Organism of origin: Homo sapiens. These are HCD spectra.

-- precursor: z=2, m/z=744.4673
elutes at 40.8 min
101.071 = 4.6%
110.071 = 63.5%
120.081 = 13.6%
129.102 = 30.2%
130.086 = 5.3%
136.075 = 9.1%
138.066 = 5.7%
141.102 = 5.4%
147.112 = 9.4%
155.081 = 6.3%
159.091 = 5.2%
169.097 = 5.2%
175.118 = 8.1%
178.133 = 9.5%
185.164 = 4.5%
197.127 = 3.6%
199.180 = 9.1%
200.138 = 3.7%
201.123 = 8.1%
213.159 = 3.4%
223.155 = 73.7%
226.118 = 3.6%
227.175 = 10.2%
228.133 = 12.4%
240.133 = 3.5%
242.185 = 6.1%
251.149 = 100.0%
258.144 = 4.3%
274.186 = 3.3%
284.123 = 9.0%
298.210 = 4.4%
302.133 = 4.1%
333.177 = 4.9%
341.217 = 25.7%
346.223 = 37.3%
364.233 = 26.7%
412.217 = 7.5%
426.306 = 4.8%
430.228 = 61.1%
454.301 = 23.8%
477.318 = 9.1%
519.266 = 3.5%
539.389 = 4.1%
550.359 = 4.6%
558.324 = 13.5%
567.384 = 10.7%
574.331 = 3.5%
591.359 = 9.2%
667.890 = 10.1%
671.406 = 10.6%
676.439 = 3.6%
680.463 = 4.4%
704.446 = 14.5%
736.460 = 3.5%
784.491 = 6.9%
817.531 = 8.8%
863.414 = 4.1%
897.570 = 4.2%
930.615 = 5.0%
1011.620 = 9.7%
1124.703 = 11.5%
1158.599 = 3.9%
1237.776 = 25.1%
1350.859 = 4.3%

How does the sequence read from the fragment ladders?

From precursor m/z 744.4673 and charge 2+, the neutral mass comes to 1486.920 Da.

Beginning at water plus a proton (19.018), read the y ions from the C-terminus:
y1 147.112: +128.094 = K
y ion 333.177: +186.065 = maybe W, or A + D, or E + G; order not shown
y ion 430.228: +97.051 = P
y ion 558.324: +128.096 = K
y ion 671.406: +113.082 = L/I
y ion 784.491: +113.085 = L/I
y ion 897.570: +113.079 = L/I
y ion 1011.620: +114.050 = N
y ion 1124.703: +113.083 = L/I
y ion 1237.776: +113.073 = L/I
y ion 1350.859: +113.083 = L/I
End of the y ladder to MH+: 137.07 = H

b series, N-terminal residue first, counted from a proton (1.007):
b2 251.149: +250.142 = maybe H + L/I; order not shown
b3 364.233: +113.084 = L/I
b4 477.318: +113.085 = L/I
b5 591.359: +114.041 = N
b6 704.446: +113.087 = L/I
b7 817.531: +113.085 = L/I
b8 930.615: +113.084 = L/I

So far the sequence reads HLLLNLLLKP[gap 186.065]K, with masses in place of the unread parts. Any L could be I.

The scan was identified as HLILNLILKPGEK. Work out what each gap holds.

186.065 Da is GE, whose residues add up to 186.064.
Peptide mass: 1486.924 Da (calculated).

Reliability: firm, 99%
Peak annotations:
ion	m/z
y1 +K	147.11
y3 +GE	333.18
y4 +P	430.23
y5 +K	558.32
y6 +L	671.41
y7 +I	784.49
y8 +L	897.57
y9 +N	1011.62
y10 +L	1124.70
y11 +I	1237.78
y12 +L	1350.86
b2 +HL	251.15
b3 +I	364.23
b4 +L	477.32
b5 +N	591.36
b6 +L	704.45
b7 +I	817.53
b8 +L	930.62
y1-H2O	129.10
y1-NH3	130.09
y2-H2O	258.14
y4-H2O	412.22
b3-H2O	346.22
b5-NH3	574.33
a2	223.16
PG internal	155.08
LI-CO internal	199.18
LN-CO internal	200.14
LI internal	227.18
LN internal	228.13
LK internal	242.19
PGE internal	284.12
ILN internal	341.22
LILN internal	454.30
imm H	110.07